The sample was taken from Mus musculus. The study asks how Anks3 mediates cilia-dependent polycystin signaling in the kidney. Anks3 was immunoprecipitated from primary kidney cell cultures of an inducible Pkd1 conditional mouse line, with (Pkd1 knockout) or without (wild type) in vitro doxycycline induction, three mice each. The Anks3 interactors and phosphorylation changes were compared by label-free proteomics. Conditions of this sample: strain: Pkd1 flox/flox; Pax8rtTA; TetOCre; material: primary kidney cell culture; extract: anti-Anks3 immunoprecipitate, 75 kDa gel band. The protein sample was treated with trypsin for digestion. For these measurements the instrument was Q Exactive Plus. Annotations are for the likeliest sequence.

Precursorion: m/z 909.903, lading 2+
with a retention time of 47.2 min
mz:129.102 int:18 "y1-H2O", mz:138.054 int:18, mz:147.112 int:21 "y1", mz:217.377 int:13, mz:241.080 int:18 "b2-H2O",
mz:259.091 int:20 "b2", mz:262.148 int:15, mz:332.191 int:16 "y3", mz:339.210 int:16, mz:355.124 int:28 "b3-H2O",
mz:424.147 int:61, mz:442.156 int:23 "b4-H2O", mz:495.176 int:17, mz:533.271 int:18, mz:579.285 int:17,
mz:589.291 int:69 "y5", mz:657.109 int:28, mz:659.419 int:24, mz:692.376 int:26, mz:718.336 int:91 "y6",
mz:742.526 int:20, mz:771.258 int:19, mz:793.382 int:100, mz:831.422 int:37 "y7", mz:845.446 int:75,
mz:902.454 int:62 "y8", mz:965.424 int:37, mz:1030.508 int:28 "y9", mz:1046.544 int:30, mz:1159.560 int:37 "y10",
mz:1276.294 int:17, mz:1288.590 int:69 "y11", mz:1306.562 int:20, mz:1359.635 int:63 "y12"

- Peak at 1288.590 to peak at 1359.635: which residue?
  The spacing of 71.045 matches alanine (A), whose residue mass is 71.037.

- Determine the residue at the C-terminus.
  Lysine, K.

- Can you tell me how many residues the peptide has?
  The peptide has 16 residues.

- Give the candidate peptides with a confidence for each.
  1. EENSAEEQALEEQNAK - near certain

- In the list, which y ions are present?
  y1, y3, y5, y6, y7, y8, y9, y10, y11 and y12.

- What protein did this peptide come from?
  Something about silencing protein 10 (Utp3, Q9JI13), residues 383 to 398.